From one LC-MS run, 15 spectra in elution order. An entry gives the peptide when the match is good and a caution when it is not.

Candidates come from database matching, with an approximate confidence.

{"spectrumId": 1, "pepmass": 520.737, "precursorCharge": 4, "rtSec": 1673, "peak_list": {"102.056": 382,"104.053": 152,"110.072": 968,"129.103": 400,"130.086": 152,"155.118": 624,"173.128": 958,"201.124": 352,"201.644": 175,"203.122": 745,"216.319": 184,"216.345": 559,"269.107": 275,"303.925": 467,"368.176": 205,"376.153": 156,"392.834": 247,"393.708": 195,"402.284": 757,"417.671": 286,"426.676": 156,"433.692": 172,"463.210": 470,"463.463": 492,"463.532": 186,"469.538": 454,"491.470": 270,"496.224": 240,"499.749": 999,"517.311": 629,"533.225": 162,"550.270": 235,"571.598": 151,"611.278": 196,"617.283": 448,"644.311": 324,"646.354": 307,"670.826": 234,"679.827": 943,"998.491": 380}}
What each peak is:
102.06  imm(E)
104.05  imm(M)
110.07  imm(H)
129.10  y1-18
130.09  y1-17
201.64  y3^2
203.12  a2
269.11  int(MH)
368.18  b3
393.71  y7^2
402.28  y3
463.21  y16^4
463.46  y16^4 13C
499.75  y9^2
517.31  y4
533.23  b9-17^2
550.27  y10^2
571.60  y15^3
617.28  y16^3
646.35  y5
998.49  y9
Shortlist: {"VMHTQC(+57.02)HSTPDS(-18.01)AEDVRK": 0.35}
Measured neutral mass: 2078.919 Da

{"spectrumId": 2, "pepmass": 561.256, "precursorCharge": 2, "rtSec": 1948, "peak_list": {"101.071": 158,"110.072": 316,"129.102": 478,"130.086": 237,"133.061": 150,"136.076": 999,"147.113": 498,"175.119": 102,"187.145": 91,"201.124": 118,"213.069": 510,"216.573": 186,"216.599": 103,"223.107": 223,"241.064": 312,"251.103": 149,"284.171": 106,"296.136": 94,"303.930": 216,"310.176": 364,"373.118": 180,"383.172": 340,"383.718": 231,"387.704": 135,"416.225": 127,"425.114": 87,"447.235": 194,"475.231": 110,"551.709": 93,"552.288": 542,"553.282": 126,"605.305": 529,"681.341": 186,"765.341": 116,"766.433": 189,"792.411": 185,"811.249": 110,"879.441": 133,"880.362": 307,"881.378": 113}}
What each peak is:
110.07  imm(H)
129.10  y1-18
130.09  y1-17
136.08  imm(Y)
147.11  y1
284.17  y2
475.23  y7^2
Shortlist: {"GDYNKEMHK": 0.65}
Measured neutral mass: 1120.497 Da

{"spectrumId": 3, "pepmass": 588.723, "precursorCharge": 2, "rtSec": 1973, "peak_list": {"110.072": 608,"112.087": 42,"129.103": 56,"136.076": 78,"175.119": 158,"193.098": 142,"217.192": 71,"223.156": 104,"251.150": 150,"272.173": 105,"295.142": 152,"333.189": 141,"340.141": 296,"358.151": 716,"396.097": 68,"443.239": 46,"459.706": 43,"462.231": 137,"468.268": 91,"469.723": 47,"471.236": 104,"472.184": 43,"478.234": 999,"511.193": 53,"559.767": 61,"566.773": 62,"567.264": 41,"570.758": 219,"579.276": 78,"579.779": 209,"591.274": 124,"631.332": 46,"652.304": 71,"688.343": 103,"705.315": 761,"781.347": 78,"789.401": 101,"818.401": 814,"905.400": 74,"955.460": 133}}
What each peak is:
110.07  imm(H)
112.09  imm(R-17)
136.08  imm(Y)
175.12  y1
396.10  b3
459.71  y7^2
652.30  y5
781.35  y6
Shortlist: {"C(+39.99)DHEDQYAR": 0.40}
Measured neutral mass: 1175.431 Da

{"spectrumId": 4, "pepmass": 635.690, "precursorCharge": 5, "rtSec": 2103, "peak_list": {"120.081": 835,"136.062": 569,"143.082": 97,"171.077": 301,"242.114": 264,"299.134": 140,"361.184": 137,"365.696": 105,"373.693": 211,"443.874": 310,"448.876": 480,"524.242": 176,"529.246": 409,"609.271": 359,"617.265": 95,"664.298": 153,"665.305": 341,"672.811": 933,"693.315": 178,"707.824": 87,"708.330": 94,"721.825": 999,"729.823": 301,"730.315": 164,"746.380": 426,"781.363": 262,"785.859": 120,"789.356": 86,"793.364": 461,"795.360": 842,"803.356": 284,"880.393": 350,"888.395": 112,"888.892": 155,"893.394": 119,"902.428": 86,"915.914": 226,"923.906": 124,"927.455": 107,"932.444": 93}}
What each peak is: nothing assigned
Shortlist: no peptide assigned
Measured neutral mass: 3173.414 Da

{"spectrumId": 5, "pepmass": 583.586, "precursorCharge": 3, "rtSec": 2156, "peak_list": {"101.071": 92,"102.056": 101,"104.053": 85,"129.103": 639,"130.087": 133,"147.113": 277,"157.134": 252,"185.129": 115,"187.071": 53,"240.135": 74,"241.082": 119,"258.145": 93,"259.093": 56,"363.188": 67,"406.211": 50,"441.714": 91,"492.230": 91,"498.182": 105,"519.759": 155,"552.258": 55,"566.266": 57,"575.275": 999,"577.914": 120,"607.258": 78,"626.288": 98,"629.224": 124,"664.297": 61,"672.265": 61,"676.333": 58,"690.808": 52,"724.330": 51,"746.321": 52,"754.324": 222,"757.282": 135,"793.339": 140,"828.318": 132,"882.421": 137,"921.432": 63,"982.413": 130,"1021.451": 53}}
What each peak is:
101.07  a1
102.06  imm(E)
104.05  imm(M)
129.10  y1-18
130.09  y1-17
147.11  y1
241.08  b2-17
258.15  y2-17
406.21  y3
498.18  b4
552.26  y9-17^2
577.91  p-17^3
626.29  y10^2
629.22  b5
664.30  y5
672.27  b11^2
690.81  y11^2
746.32  y12^2
757.28  b6
793.34  y6
828.32  b7
921.43  y7
Shortlist: {"QEE(-18.01)EMQAKEEEMQK": 0.75, "QEEE(-18.01)MQAKEEEMQK": 0.10}
Localization is not certain.
Measured neutral mass: 1747.736 Da

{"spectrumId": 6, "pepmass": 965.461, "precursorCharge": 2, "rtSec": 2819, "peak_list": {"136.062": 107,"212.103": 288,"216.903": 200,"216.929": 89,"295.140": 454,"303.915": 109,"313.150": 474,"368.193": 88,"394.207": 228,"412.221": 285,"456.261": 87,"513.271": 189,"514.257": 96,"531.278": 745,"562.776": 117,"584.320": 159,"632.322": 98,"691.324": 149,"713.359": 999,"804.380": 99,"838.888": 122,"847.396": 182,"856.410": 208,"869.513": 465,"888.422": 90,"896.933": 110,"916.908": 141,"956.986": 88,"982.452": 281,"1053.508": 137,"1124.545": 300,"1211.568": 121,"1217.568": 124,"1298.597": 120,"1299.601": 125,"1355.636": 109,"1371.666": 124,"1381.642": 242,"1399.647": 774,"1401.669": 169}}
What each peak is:
212.10  int(PN)
295.14  int(TPN-18)
313.15  int(TPN)
412.22  int(PNTV)
456.26  b4
513.27  b5
514.26  y5-17
531.28  y5
562.78  b12^2
584.32  b6
632.32  y6
691.32  b15-18^2
713.36  b7
847.40  b18-18^2
856.41  b18^2
896.93  b19-18^2
982.45  b10
1053.51  b11
1124.55  b12
1211.57  b13
1217.57  y13
1298.60  b14
1299.60  b14 13C
1381.64  b15-18
1399.65  b15
Shortlist: {"ALRDGAEPGDAASSTPNTVT": 0.99}
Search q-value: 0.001
Measured neutral mass: 1928.907 Da

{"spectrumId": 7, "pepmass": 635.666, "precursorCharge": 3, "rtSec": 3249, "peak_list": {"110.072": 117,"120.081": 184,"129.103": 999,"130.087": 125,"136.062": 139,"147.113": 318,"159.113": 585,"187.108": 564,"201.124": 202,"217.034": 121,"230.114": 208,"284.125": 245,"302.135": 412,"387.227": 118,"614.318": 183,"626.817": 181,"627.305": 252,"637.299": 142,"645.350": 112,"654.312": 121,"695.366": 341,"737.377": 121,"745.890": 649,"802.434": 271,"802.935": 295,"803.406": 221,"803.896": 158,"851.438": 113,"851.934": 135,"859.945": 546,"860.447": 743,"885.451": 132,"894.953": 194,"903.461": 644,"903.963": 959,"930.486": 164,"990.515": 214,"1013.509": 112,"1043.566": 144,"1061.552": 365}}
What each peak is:
120.08  imm(F)
129.10  y1-18
130.09  y1-17
147.11  y1
187.11  y3^2
803.41  y14^2
851.93  y15^2
Shortlist: {"KAPGNYPLAGRQFEEPK as its M+3 isotope": 0.65, "KAPGN(+0.98)YPLAGRQFEEPK as its M+2 isotope": 0.20}
Either deamidation, or the instrument picked a heavier isotope.
Measured neutral mass: 1903.976 Da (M+3 peak)

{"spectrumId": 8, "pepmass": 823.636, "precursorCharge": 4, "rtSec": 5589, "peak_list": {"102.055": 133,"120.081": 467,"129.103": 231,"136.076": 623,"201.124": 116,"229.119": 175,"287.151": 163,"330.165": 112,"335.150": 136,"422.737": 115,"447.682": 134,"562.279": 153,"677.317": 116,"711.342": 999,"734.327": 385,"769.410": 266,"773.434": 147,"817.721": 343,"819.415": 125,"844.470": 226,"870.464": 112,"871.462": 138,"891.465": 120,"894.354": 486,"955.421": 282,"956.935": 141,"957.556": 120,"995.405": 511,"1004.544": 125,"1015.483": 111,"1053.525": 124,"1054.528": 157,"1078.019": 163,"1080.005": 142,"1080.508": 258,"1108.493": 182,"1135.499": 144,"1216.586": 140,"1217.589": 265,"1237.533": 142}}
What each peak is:
120.08  imm(F)
129.10  y1-18
136.08  imm(Y)
201.12  a2
229.12  b2
891.47  b8
1004.54  b9
1135.50  y19-18^2
Shortlist: {"LDSLHPDLIYNVSWNHN(+0.98)GSLFC(+57.02)SAC(+57.02)KDK": 0.35, "LDSLHPDLIYNVSWN(+0.98)HNGSLFC(+57.02)SAC(+57.02)KDK": 0.10, "LDSLHPDLIYN(+0.98)VSWNHNGSLFC(+57.02)SAC(+57.02)KDK": 0.10}
Localization is not certain.
Measured neutral mass: 3290.515 Da

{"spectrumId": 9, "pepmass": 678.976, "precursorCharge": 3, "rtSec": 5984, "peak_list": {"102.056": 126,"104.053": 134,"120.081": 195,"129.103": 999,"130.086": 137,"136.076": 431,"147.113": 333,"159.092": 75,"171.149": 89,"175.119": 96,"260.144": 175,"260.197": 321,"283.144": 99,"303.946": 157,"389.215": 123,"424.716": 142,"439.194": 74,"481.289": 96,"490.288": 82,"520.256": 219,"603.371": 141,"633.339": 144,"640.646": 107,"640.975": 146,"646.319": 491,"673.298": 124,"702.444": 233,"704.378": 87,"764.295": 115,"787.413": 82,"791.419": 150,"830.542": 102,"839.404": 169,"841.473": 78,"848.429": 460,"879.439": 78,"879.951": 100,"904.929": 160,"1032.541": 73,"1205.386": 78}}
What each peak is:
102.06  imm(E)
104.05  imm(M)
129.10  y1-18
130.09  y1-17
147.11  y1
260.14  b2
260.20  y2
481.29  y8^2
490.29  y4
603.37  y5
646.32  p-98^3
673.30  p-17^3
702.44  y6
830.54  y7
839.40  y14-98^2
904.93  y15-98^2
1205.39  b9
Shortlist: {"KMS(+79.97)EMEEEMKVLTELK": 0.90}
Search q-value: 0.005
Measured neutral mass: 2033.906 Da

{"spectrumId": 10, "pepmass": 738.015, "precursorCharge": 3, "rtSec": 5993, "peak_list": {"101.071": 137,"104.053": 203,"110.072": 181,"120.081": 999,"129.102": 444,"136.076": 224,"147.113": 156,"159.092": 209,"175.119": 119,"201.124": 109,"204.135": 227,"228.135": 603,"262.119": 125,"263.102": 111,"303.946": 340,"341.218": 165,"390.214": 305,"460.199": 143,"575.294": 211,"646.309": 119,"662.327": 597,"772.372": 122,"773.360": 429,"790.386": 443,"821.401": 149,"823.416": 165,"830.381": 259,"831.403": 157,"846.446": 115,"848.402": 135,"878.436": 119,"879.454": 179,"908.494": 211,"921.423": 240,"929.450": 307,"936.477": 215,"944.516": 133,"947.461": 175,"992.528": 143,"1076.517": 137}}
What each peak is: nothing assigned
Shortlist: no reliable match
Measured neutral mass: 2211.023 Da

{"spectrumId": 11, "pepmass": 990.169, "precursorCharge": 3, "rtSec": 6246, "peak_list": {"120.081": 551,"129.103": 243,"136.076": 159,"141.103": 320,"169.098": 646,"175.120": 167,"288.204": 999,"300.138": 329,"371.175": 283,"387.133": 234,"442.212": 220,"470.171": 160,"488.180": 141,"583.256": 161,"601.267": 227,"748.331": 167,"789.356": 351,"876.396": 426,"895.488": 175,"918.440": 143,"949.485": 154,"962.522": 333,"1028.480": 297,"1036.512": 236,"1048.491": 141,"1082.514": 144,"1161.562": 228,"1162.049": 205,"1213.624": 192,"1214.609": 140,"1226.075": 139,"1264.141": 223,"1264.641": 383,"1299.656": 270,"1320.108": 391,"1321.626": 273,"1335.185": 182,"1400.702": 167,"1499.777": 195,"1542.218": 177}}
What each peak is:
120.08  imm(F)
129.10  y1-18
141.10  a2
169.10  b2
300.14  b3
371.18  b4
442.21  b5
1213.62  y21^2
1264.14  y22^2
1264.64  y22^2 13C
1299.66  y23^2
1335.19  y24^2
1400.70  y25^2
1499.78  y13
Shortlist: {"PAMAATSFVLMTTFPNKELADENQTLK": 0.90}
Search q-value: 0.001
Measured neutral mass: 2967.485 Da

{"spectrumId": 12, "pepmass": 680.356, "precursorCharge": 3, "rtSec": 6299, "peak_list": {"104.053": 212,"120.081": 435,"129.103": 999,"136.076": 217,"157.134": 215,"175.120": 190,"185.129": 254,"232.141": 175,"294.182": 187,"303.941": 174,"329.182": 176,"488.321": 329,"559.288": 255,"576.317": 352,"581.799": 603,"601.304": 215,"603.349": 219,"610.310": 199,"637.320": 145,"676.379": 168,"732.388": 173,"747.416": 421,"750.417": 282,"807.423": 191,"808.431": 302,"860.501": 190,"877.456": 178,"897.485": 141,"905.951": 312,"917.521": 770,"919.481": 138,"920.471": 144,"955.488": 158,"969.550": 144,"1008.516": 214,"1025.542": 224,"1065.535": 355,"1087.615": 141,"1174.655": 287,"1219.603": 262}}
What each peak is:
120.08  imm(F)
136.08  imm(Y)
175.12  y1
488.32  y4
559.29  b5-17
576.32  b5
581.80  y10^2
601.30  y11-18^2
603.35  y5
610.31  y11^2
750.42  y6
877.46  b8
897.49  y7
1008.52  y8
1065.54  y9
1219.60  y11
Shortlist: {"KVAYNPFGPGQ(-17.03)FFDLSIR": 0.70}
Measured neutral mass: 2038.046 Da

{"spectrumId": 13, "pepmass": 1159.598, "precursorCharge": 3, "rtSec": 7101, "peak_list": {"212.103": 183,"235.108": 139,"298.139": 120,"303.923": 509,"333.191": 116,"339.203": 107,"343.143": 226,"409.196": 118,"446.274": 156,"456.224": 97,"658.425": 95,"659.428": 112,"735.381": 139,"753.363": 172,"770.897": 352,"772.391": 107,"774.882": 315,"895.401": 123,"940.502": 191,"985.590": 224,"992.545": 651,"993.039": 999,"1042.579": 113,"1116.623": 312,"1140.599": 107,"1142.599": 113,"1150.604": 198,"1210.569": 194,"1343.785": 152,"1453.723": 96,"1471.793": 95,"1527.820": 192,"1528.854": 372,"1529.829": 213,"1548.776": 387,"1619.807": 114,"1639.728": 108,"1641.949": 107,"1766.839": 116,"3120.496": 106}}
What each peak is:
298.14  int(PEA)
339.20  int(PLQ)
409.20  y3
735.38  b14^2
770.90  b15^2
774.88  y13^2
895.40  y7
940.50  b9
1210.57  y10
1548.78  y13
1619.81  y14
1766.84  y15
Shortlist: {"KSSQPEALVSLTNNAVAFAPLQTLTDEEIMMK": 0.90}
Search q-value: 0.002
Measured neutral mass: 3475.772 Da

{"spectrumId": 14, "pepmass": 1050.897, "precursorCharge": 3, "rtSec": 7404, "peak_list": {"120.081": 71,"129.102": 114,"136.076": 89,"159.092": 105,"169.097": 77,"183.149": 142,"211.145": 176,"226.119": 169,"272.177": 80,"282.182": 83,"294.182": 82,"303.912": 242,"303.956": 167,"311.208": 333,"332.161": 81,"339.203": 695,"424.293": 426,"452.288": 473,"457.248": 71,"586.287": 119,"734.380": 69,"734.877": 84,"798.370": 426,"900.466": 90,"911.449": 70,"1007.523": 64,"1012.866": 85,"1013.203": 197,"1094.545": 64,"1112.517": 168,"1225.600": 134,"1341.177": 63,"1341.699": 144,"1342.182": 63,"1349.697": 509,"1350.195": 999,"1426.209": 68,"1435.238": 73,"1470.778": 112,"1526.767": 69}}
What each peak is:
120.08  imm(F)
129.10  y1-18
136.08  imm(Y)
169.10  int(PA)
183.15  a2
211.15  b2
226.12  int(PAG)
282.18  b3
294.18  y2
311.21  a4
339.20  b4
424.29  a5
452.29  b5
457.25  y3
586.29  y4
734.38  y12^2
734.88  y12^2 13C
798.37  y6
911.45  y7
1013.20  y27^3
1094.55  y18^2
1112.52  y9
1225.60  y10
1341.18  y23-18^2
1341.70  y23-17^2
1350.20  y23^2
1435.24  y25^2
1470.78  y26^2
Shortlist: {"LPAGLPTSLLTLYLDN(+0.98)NKISNIPDEYFK": 0.60, "LPAGLPTSLLTLYLDNN(+0.98)KISNIPDEYFK": 0.20}
Localization is not certain.
Measured neutral mass: 3149.669 Da

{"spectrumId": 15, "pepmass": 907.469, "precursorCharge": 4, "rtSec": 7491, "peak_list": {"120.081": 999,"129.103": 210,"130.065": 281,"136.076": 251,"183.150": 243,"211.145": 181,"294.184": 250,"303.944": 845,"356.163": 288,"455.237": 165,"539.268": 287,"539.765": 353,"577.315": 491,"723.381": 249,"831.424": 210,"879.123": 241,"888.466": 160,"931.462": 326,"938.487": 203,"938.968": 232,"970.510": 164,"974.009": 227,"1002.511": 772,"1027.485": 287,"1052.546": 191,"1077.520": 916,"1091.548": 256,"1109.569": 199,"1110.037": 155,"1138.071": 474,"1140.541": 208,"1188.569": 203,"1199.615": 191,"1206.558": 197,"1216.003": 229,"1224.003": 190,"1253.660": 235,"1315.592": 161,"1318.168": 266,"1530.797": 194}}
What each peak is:
120.08  imm(F)
129.10  y1-18
356.16  b3
455.24  b4
723.38  y12^2
831.42  y14^2
938.49  y16^2
970.51  y18-64^2
974.01  y17^2
1002.51  y18^2
1027.49  b9
1091.55  b21^2
1109.57  y20^2
1138.07  y21^2
1140.54  b10
1253.66  b11
Shortlist: {"C(+39.99)IVVEEGKEILVGDVGATITDPFKHFVGM(+15.99)LPEK": 0.25, "C(+39.99)IVVEEGKEILVGDVGATITDPFKHFVGMLP(+15.99)EK": 0.05, "C(+39.99)IVVEEGKEILVGDVGATITDP(+15.99)FKHFVGMLPEK": 0.05}
Localization is not certain.
Measured neutral mass: 3625.847 Da

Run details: The sample is from Mus musculus. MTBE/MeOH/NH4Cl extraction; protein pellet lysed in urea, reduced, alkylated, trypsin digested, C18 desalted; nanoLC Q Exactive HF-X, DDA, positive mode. Recorded for this sample: genotype: wild type; health: healthy. enzyme=trypsin. Spectra were acquired by HCD fragmentation; the instrument was Q Exactive HF-X.